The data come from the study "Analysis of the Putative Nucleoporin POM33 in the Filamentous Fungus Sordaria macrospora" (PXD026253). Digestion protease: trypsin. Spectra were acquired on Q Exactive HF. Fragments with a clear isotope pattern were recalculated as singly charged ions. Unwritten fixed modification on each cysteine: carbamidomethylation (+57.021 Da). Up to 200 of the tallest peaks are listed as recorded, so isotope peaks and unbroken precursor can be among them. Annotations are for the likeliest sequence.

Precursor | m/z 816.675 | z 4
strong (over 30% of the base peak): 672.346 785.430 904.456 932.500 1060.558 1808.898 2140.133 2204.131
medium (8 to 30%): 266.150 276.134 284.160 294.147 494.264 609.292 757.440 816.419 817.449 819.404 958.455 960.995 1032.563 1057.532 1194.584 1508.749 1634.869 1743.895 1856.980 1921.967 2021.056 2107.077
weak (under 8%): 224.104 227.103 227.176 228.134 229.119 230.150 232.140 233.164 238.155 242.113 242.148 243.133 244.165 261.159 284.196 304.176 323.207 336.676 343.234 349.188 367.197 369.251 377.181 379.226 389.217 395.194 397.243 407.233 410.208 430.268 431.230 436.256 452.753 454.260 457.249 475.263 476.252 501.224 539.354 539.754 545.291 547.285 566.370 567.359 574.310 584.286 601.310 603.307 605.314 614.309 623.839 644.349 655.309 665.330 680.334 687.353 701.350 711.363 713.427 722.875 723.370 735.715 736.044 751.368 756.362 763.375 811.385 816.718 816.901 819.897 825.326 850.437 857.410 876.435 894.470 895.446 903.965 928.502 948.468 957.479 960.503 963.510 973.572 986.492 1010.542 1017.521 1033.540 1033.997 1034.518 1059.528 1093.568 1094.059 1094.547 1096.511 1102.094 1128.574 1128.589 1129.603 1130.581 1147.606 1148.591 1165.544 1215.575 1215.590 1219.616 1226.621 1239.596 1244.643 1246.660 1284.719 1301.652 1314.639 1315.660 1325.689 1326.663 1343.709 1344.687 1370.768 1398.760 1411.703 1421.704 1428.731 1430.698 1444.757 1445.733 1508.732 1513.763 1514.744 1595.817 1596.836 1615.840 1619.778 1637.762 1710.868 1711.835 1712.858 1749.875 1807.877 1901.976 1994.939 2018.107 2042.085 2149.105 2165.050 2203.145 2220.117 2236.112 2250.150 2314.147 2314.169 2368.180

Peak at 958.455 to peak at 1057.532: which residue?
It works out to 99.077, which fits valine (V) (residue mass 99.068).

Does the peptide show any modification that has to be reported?
Yes. Present: deamidation on N26 and oxidation on M29.

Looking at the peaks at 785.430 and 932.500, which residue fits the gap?
The gap equals 147.070 and corresponds to phenylalanine (F), which has a residue mass of 147.068.

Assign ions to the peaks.
294.147 → y2
407.233 → y3
494.264 → y4
609.292 → y5
756.362 → y6
857.410 → y7
958.455 → y8
1057.532 → y9
1194.584 → y10
1421.704 → y13
711.363 → y13 2+
1508.749 → y14
1637.762 → y15
819.404 → y15 2+
584.286 → y16 3+
1807.877 → y17
904.456 → y17 2+
603.307 → y17 3+
960.995 → y18 2+
1010.542 → y19 2+
2107.077 → y20
2204.131 → y21
304.176 → b2
601.310 → b5
672.346 → b6
336.676 → b6 2+
785.430 → b7
932.500 → b8
1060.558 → b9
1244.643 → b11
1343.709 → b12
230.150 → y2-CH4SO
343.234 → y3-CH4SO
430.268 → y4-CH4SO
476.252 → y4-H2O
545.291 → y5-CH4SO
1130.581 → y10-CH4SO
1619.778 → y15-H2O
1743.895 → y17-CH4SO
895.446 → y17-H2O 2+
1856.980 → y18-CH4SO
2140.133 → y21-CH4SO
1093.568 → y21-H2O 2+
2314.169 → y22-H2O
454.260 → b4-H2O
655.309 → b6-NH3
1226.621 → b11-H2O
614.309 → b11-NH3 2+
1325.689 → b12-H2O
1326.663 → b12-NH3
644.349 → a6
757.440 → a7
1032.563 → a9
227.103 → internal PE
228.134 → internal GGI
233.164 → internal LF-CO
243.133 → internal LE
261.159 → internal LF
266.150 → internal PSV-H2O
276.134 → internal FQ
284.160 → internal PSV
284.196 → internal LGL
389.217 → internal LFQ
397.243 → internal PSVL
1094.059 → y21-H2O 2+ isotope

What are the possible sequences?
#1 FRAPEALFQPSVLGLESGGIHVTTFN(deam)SIM(ox)K, very strong, 99%

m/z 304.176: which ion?
What appears at m/z 304.176 is b2, namely the first 2 residues (FR), charge 1+.

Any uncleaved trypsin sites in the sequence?
1 skipped, after R2.

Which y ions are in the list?
y2, y3, y4, y5, y6, y7, y8, y9, y10, y13, y14, y15, y16, y17, y18, y19, y20 and y21.

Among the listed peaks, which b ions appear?
b2, b5, b6, b7, b8, b9, b11 and b12.